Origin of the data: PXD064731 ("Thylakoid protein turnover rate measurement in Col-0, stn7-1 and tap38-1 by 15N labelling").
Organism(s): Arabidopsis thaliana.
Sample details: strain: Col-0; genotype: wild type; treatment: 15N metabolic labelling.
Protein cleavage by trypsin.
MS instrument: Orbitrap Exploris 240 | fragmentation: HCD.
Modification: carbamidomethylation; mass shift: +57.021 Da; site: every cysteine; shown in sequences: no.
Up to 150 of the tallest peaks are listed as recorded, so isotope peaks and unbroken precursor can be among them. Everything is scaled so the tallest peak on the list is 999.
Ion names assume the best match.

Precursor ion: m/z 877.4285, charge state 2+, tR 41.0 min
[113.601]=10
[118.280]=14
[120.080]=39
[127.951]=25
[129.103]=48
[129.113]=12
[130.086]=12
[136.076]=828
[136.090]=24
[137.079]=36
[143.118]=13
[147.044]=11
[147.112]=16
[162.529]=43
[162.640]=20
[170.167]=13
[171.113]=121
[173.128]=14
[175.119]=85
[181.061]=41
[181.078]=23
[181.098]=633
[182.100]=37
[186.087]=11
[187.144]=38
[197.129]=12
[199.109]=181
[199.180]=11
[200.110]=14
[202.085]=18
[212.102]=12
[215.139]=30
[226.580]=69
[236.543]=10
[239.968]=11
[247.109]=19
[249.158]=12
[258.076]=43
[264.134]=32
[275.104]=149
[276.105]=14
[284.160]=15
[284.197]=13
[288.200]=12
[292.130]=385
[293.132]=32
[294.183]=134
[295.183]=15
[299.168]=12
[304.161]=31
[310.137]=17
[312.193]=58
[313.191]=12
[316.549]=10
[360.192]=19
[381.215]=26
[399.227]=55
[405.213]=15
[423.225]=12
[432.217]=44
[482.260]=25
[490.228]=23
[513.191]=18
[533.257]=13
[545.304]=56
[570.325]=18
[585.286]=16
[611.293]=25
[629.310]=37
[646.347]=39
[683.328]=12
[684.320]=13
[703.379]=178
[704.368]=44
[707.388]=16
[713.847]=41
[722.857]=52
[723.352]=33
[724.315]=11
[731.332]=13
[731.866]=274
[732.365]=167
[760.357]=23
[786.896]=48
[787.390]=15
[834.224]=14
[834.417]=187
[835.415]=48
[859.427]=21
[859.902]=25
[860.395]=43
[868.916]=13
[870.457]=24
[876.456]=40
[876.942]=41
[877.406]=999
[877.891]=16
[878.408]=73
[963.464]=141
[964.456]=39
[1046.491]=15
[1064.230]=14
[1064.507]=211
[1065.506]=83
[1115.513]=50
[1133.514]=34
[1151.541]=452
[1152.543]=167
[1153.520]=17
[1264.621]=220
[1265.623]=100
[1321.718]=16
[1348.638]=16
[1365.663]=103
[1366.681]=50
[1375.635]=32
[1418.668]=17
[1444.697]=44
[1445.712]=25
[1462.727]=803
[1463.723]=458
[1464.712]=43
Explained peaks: 175.119 [y1 +R]; 304.161 [y2 +E]; 432.217 [y3 +Q]; 545.304 [y4 +L]; 646.347 [y5 +T]; 703.379 [y6 +G]; 834.417 [y7 +M]; 963.464 [y8 +E]; 1064.507 [y9 +T]; 1151.541 [y10 +S]; 1264.621 [y11 +L]; 1365.663 [y12 +T]; 683.328 [y12 2+]; 1462.727 [y13 +P]; 731.866 [y13 2+]; 292.130 [b2 +YQ]; 490.228 [b4 +PT]; 1046.491 [y9-H2O]; 1133.514 [y10-H2O]; 1348.638 [y12-NH3]; 1444.697 [y13-H2O]; 722.857 [y13-H2O 2+]; 786.896 [y14-H2O 2+]; 275.104 [b2-NH3]; 264.134 [a2]; 868.916 [p-NH3 2+]; 171.113 [PT-CO internal]; 181.098 [PT-H2O internal]; 187.144 [TL-CO internal]; 197.129 [TL-H2O internal]; 199.109 [PT internal]; 215.139 [TL internal]; 294.183 [PTL-H2O internal]; 312.193 [PTL internal]; 399.227 [PTLS internal]; 129.113 [Imm-R]; 136.076 [Imm-Y]; 137.079 [Imm-Y iso1]; 182.100 [PT-H2O internal iso1]; 200.110 [PT internal iso1]; 276.105 [b2-NH3 iso1]; 293.132 [b2 iso1]; 723.352 [y13-H2O 2+ iso1]; 732.365 [y13 2+ iso1]; 835.415 [y7 iso1]; 1065.506 [y9 iso1]; 1152.543 [y10 iso1]; 1265.623 [y11 iso1]; 1445.712 [y13-H2O iso1]; 1463.723 [y13 iso1]
Match: YQPTLSTEMGTLQER
Certainty: confident
Modifications: none | Formula: C74H120N20O27S | Precursor error: +4.1 ppm | Explained intensity: 72% | Bonds covered: 13 of 14 | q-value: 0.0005 | From protein: ATP synthase subunit beta, chloroplastic (atpB, P19366) | Location: 298-312 | Protein's organism: Arabidopsis thaliana | Order taken from the database: Y1-Q2